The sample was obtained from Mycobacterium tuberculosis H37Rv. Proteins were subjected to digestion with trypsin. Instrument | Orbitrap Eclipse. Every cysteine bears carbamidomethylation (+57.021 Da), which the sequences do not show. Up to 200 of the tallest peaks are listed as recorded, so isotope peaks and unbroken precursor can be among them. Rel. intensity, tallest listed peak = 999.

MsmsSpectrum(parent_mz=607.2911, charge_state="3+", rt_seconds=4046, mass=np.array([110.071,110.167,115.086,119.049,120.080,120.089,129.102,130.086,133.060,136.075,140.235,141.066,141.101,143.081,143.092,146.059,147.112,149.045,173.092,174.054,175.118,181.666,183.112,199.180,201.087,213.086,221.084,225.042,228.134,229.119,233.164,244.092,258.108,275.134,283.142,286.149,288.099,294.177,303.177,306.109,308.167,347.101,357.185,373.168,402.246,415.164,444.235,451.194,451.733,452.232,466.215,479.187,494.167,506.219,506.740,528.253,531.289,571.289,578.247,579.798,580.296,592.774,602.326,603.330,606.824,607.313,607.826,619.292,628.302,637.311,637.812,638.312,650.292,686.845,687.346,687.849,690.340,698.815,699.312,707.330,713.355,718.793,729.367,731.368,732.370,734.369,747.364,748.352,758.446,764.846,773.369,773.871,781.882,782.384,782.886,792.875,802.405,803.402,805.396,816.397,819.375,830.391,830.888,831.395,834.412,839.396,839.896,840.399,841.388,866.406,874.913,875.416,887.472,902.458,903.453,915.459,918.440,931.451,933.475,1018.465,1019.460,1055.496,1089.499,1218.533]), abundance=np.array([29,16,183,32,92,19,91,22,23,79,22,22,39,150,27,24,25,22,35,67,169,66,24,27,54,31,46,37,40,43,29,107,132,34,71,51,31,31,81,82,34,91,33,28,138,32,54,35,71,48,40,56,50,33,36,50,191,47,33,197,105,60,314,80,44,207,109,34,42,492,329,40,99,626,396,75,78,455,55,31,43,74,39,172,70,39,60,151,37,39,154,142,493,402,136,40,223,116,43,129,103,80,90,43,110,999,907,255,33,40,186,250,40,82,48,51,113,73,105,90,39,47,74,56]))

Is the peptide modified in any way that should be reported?
Yes. To report: oxidation to kynurenine on W4.

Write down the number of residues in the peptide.
16 residues in total.

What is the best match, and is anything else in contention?
AADW(+3.99)VDRAEAEAEVQR [0.90]

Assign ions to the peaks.
| m/z | ion |
|---|---|
| 175.12 | y1 |
| 303.18 | y2 |
| 402.25 | y3 |
| 531.29 | y4 |
| 602.33 | y5 |
| 731.37 | y6 |
| 802.41 | y7 |
| 931.45 | y8 |
| 579.80 | y10^2 |
| 637.31 | y11^2 |
| 686.85 | y12^2 |
| 781.88 | y13^2 |
| 839.40 | y14^2 |
| 874.91 | y15^2 |
| 143.08 | b2 |
| 258.11 | b3 |
| 1018.47 | b9 |
| 1089.50 | b10 |
| 1218.53 | b11 |
| 286.15 | y2-NH3 |
| 713.36 | y6-H2O |
| 357.19 | y6-H2O^2 |
| 571.29 | y10-NH3^2 |
| 628.30 | y11-H2O^2 |
| 773.37 | y13-NH3^2 |
| 830.39 | y14-H2O^2 |
| 830.89 | y14-NH3^2 |
| 866.41 | y15-NH3^2 |
| 115.09 | a2 |
| 173.09 | internal AE-CO |
| 201.09 | internal AE |
| 228.13 | internal VQ |
| 229.12 | internal EV |
| 306.11 | internal DW(+3.99) |
| 580.30 | y10^2 13C |
| 603.33 | y5 13C |
| 637.81 | y11^2 13C |
| 638.31 | y11^2 13C2 |
| 687.35 | y12^2 13C |
| 687.85 | y12^2 13C2 |
| 732.37 | y6 13C |
| 773.87 | y13-NH3^2 13C |
| 782.38 | y13^2 13C |
| 782.89 | y13^2 13C2 |
| 803.40 | y7 13C |
| 831.40 | y14-NH3^2 13C |
| 839.90 | y14^2 13C |
| 840.40 | y14^2 13C2 |
| 875.42 | y15^2 13C |
| 1019.46 | b9 13C |

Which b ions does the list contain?
b2, b3, b9, b10 and b11.

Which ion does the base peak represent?
The peak at m/z 839.396 is assigned to y14^2, which represents the last 14 residues (DWVDRAEAEAEVQR), charge 2+.

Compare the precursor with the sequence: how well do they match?
m/z calculated: 607.2905. Resulting error: +1.0 ppm.